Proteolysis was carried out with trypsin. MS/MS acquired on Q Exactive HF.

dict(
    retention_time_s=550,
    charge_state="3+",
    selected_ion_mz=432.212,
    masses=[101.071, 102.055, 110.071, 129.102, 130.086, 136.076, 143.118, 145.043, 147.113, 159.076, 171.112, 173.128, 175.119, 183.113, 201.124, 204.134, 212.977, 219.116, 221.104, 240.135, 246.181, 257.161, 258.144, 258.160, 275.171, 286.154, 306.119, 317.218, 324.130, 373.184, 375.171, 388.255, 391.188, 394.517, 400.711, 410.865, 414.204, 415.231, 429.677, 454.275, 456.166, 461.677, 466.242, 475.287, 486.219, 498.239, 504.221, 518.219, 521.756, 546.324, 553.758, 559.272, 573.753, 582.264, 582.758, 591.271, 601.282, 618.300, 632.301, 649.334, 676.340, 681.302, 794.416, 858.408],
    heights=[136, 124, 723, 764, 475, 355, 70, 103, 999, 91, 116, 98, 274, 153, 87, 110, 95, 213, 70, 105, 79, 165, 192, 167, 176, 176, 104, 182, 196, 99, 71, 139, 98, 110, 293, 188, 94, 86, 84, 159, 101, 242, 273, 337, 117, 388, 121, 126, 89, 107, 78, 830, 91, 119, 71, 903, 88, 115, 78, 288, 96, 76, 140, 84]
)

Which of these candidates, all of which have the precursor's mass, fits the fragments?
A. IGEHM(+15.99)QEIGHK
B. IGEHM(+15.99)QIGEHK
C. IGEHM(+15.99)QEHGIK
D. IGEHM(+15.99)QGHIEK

Best fit: C

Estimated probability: 0.99
Annotation: 101.07 imm. Q, 102.06 imm. E, 110.07 imm. H, 129.10 y1-18, 130.09 y1-17, 143.12 a2, 147.11 y1, 171.11 b2, 306.12 GEH-18 internal, 317.22 y3, 324.13 GEH internal, 394.52 y10^3, 454.28 y4, 466.24 y8-64^2, 498.24 y8^2, 518.22 b9^2, 553.76 y9-18^2, 559.27 y10-64^2, 582.26 y10-18^2, 582.76 y10-17^2, 591.27 y10^2, 794.42 y7-64, 858.41 y7